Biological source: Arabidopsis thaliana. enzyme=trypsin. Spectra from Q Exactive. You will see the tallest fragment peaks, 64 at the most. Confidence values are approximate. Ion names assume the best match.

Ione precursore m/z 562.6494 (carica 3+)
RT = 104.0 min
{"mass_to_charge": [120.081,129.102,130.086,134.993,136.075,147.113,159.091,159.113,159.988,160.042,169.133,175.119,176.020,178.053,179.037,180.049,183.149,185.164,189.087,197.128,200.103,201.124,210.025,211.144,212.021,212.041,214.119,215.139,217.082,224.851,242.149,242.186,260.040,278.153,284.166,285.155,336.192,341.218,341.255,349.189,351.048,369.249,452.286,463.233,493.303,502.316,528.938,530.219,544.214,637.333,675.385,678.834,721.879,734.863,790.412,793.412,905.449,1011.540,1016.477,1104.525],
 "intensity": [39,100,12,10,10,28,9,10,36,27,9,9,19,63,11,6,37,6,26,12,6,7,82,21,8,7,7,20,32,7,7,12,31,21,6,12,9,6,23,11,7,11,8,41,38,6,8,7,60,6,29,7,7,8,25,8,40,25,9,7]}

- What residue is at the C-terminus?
  K (lysine).

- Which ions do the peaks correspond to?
  147.113 y1 +K, 278.153 y2 +M, 349.189 y3 +A, 463.233 y4 +N, 675.385 y6 +IV, 790.412 y7 +D, 1104.525 y10 +AQD, 242.186 b2 +IK, 341.255 b3 +V, 1011.540 b9, 129.102 y1-18, 130.086 y1-17, 1016.477 y9-17, 285.155 VNA internal, 341.218 VLQ internal

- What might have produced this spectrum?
  IKVLQAQDDIVNAMK (confidence 0.99)

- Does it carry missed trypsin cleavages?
  1 (after K2).

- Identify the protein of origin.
  V-type proton ATPase subunit E1 (VHA-E1, Q39258), residues 79 to 93; the same sequence is also encoded elsewhere (other genes: 5).